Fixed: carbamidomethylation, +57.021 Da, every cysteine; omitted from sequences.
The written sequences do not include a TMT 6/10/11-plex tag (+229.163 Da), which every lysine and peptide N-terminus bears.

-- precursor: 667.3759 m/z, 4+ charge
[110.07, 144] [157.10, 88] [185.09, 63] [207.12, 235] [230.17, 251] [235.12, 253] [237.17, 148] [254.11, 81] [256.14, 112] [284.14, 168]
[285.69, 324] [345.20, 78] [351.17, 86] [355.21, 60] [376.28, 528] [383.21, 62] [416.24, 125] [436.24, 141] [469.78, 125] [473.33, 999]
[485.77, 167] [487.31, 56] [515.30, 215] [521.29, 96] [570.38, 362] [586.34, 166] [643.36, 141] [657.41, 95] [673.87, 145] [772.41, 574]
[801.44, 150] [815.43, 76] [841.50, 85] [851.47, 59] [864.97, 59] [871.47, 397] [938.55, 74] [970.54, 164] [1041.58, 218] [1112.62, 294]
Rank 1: DAVAGEVVAAPHPWVPPSSPPK (99%)
Mass error: +4.2 ppm
Matched intensity: 89%
Protein match: Junctional sarcoplasmic reticulum protein 1 (Jsrp1, Q3MI48)
Location: 150-171
Order taken from the database: P11-H12, P13-W14, P17-S18
Marked peaks:
[110.07, 144] [immonium H] [157.10, 88] [internal-PS-CO] [185.09, 63] [internal-PS] [207.12, 235] [internal-PH-CO] [230.17, 251] [intact tag] [235.12, 253] [internal-PH] [237.17, 148] [y2^2+] [254.11, 81] [unassigned] [256.14, 112] [internal-PW-CO] [284.14, 168] [internal-PW]
[285.69, 324] [y3^2+] [345.20, 78] [b1] [351.17, 86] [unassigned] [355.21, 60] [unassigned] [376.28, 528] [y1] [383.21, 62] [internal-PWV] [416.24, 125] [b2] [436.24, 141] [unassigned] [469.78, 125] [y7^2+] [473.33, 999] [y2]
[485.77, 167] [unassigned] [487.31, 56] [a3] [515.30, 215] [b3] [521.29, 96] [unassigned] [570.38, 362] [y3] [586.34, 166] [b4] [643.36, 141] [b5] [657.41, 95] [y4] [673.87, 145] [b12^2+] [772.41, 574] [b6]
[801.44, 150] [unassigned] [815.43, 76] [b14^2+] [841.50, 85] [y6] [851.47, 59] [unassigned] [864.97, 59] [b15^2+] [871.47, 397] [b7] [938.55, 74] [y7] [970.54, 164] [b8] [1041.58, 218] [b9] [1112.62, 294] [b10]

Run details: organism=Mus musculus. Sample details: material: skeletal muscle. Enzyme used for proteolysis: trypsin. Instrument = Q Exactive HF.